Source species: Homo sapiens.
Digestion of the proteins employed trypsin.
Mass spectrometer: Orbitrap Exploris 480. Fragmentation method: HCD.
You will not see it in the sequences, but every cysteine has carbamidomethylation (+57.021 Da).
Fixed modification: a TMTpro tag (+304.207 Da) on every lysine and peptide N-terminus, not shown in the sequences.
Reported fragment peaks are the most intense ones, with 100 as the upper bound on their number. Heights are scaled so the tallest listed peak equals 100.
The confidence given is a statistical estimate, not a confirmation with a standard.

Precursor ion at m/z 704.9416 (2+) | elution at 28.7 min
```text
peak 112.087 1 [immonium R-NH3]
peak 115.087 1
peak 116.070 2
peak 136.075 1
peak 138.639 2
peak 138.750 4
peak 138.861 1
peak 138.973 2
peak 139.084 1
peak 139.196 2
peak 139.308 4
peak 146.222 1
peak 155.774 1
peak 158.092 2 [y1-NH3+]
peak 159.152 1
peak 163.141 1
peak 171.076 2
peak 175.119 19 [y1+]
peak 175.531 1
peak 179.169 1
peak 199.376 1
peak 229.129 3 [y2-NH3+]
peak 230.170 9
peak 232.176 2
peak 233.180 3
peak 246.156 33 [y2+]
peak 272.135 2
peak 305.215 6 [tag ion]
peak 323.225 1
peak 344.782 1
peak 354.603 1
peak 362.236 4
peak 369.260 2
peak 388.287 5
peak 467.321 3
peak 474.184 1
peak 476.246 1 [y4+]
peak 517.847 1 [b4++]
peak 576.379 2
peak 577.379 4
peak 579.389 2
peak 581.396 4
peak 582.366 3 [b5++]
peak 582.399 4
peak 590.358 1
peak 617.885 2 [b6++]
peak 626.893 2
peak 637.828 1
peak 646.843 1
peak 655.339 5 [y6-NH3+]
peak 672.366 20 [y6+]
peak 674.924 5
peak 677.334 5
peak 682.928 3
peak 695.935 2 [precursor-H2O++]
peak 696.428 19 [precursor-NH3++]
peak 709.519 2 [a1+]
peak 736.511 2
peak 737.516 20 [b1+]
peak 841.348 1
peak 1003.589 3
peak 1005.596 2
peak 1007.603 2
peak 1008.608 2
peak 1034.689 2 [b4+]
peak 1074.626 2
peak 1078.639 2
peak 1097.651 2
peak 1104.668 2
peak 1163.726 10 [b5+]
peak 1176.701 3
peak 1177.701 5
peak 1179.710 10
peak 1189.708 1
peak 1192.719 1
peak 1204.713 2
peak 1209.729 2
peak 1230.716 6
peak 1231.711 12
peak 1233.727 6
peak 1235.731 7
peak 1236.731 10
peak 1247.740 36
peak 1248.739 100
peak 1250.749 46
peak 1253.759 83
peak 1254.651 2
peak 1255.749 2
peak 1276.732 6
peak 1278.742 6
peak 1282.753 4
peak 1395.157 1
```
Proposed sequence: KPVTEAR (90%)
Mods: only the fixed ones | Elemental formula: C50[13C]14H111N13[15N]4O17 | Calculated monoisotopic mass: 1407.8695 Da | Error: -0.6 ppm | Matched intensity: 24% | Backbone bonds with an ion: 5 of 6 | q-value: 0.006 | Protein: Lactotransferrin (LTF, P02788) | Location: 600-606 | Neutral mass: 1407.869 Da | Stretches of unproven order: P2-V3